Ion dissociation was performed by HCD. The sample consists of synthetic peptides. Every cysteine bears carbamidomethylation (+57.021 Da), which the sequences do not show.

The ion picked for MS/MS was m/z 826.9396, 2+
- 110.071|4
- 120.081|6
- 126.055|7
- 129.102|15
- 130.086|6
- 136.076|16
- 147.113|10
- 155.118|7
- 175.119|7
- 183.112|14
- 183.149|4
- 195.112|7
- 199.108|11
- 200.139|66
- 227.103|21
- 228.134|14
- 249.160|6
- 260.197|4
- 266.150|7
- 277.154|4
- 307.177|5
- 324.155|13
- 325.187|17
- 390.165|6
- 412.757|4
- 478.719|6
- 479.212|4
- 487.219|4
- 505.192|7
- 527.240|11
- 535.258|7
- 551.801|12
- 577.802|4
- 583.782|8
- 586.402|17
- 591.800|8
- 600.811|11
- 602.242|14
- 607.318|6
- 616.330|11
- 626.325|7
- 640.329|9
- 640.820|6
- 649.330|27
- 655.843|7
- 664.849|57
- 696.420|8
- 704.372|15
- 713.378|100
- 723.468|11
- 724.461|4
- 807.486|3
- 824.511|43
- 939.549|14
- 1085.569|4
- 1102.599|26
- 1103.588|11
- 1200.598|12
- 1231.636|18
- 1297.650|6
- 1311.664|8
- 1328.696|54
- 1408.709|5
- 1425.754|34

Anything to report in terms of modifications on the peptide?
The answer is no.

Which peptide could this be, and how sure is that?
NLPPEYDTHGRILK
Probability: 0.99
Alternatives: none found

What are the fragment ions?
| m/z | ion |
|---|---|
| 713.378 | y_12²⁺ |
| 200.139 | a_2 |
| 664.849 | y_11²⁺ |
| 1328.696 | y_11 |
| 824.511 | y_7 |
| 1425.754 | y_12 |
| 1102.599 | y_9 |
| 227.103 | internal PE |
| 1231.636 | y_10 |
| 586.402 | y_5 |
| 325.187 | b_3 |
| 136.076 | imm. Y |
| 129.102 | y_1-H2O |
| 704.372 | y_12-H2O²⁺ |
| 939.549 | y_8 |
| 228.134 | b_2 |
| 602.242 | internal PPEYD |
| 324.155 | internal PPE |
| 551.801 | y_9²⁺ |
| 723.468 | y_6 |
| 616.330 | y_10²⁺ |
| 199.108 | internal PE-CO |
| 147.113 | y_1 |
| 1311.664 | y_11-NH3 |
| 505.192 | internal PEYD |
| 195.112 | internal PP |
| 655.843 | y_11-H2O²⁺ |
| 607.318 | y_10-H2O²⁺ |
| 130.086 | y_1-NH3 |
| 390.165 | internal PEY |
| 307.177 | b_3-H2O |
| 1408.709 | y_12-NH3 |
| 1085.569 | y_9-NH3 |
| 260.197 | y_2 |
| 110.071 | imm. H |
| 412.757 | y_7²⁺ |
| 487.219 | internal PPEY |
| 807.486 | y_7-NH3 |

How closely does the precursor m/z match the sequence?
We calculate m/z 826.9414, so the error is -2.2 ppm.